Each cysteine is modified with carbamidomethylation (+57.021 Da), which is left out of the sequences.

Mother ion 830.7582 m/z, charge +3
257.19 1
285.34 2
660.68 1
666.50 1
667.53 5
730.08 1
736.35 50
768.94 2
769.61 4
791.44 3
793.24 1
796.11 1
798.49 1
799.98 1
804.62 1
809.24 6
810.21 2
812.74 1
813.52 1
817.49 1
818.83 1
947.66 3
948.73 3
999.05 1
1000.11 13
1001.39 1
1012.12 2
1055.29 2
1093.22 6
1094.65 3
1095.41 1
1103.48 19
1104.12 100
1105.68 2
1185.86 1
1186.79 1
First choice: [Carbamyl]-AAVPSGASTGIYEALELRDGDKAR - 35%
Assignments: 736.35 (y21^3+), 947.66 (y17^2+), 1094.65 (y21-18^2+), 1103.48 (y21^2+)

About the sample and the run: The biological material was derived from Mus musculus. Soleus muscle proteins, apparently split into soluble and insoluble fractions, tryptic digestion, LC-MS/MS data-dependent acquisition on LTQ Orbitrap Elite; Mascot search against UniProt, 1% FDR; label-free quantification in Progenesis. Digestion enzyme: trypsin. For these measurements the instrument was LTQ Orbitrap Elite and fragmentation was done by CID. Fragment tolerance: 0.5 m/z.